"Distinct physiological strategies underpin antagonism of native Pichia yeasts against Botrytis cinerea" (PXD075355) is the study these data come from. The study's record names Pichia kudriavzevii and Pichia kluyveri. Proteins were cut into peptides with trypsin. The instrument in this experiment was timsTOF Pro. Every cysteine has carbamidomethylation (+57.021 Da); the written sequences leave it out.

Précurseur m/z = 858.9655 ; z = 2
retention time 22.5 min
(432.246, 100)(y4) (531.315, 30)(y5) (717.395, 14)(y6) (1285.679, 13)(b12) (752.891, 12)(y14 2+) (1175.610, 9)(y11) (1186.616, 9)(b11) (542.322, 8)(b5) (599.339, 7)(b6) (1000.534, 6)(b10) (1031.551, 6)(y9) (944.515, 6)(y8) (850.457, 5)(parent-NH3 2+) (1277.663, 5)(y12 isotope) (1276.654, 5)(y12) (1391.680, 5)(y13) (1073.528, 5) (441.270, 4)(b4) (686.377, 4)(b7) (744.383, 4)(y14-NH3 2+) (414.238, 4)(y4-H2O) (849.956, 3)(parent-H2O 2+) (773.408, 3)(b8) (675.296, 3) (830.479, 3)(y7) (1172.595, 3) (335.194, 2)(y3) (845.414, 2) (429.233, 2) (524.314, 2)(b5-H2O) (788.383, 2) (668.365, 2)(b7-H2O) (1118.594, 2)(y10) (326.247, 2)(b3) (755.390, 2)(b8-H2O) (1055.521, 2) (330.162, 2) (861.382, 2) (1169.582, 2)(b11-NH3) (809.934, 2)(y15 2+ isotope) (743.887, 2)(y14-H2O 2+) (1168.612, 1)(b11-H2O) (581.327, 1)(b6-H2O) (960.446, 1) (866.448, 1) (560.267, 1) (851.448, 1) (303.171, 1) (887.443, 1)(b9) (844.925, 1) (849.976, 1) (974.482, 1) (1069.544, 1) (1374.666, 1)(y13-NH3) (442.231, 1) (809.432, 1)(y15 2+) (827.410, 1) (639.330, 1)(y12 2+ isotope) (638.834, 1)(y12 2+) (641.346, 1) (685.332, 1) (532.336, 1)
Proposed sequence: VILDTGSSNLWVPSTK (0.99)
Elemental formula: C77H125N19O25 | Calculated mass: 1715.9094 Da | Precursor mass error: +4.1 ppm | Intensity explained: 88% | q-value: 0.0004 | Measured neutral mass: 1715.916 Da | Residues whose order the peaks leave open: S14-K16